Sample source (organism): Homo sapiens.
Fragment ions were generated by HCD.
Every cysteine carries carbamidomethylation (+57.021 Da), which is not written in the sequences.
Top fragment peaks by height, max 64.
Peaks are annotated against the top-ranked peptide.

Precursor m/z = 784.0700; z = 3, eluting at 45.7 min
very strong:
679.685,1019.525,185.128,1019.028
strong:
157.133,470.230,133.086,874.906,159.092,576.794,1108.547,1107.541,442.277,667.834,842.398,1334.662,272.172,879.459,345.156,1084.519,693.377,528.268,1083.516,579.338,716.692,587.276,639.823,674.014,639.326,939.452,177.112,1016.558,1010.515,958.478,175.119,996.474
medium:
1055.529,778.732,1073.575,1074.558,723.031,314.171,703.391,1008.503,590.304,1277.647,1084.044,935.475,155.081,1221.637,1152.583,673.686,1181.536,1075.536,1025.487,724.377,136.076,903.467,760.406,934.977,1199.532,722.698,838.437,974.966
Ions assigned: 175.119 -> y1, 272.172 -> y2, 442.277 -> y4, 579.338 -> y5, 693.377 -> y6, 879.459 -> y7, 1008.503 -> y8, 1277.647 -> y11, 639.326 -> y11(2+), 1334.662 -> y12, 667.834 -> y12(2+), 724.377 -> y13(2+), 934.977 -> y17(2+), 1019.028 -> y19(2+), 679.685 -> y19(3+), 722.698 -> y20(3+), 185.128 -> b2, 314.171 -> b3, 903.467 -> b9, 1016.558 -> b10, 1073.575 -> b11, 1010.515 -> y19-NH3(2+), 974.966 -> b19-NH3(2+), 157.133 -> a2, 590.304 -> int. PAGHNL, 159.092 -> W immonium, 639.823 -> y11(2+) isotope, 723.031 -> y20(3+) isotope, 935.475 -> y17(2+) isotope, 1019.525 -> y19(2+) isotope
ID: ALEPAGHNLLGPATEWNHGLPR, very high, 99%
Mods: none
Chemical formula: C105H160N32O30
Mass error: -4.1 ppm
Bonds covered: 13 of 21
Source protein: Protein STPG3 (STPG3, Q8N7X2)
Species: Homo sapiens
Neutral mass: 2349.188 Da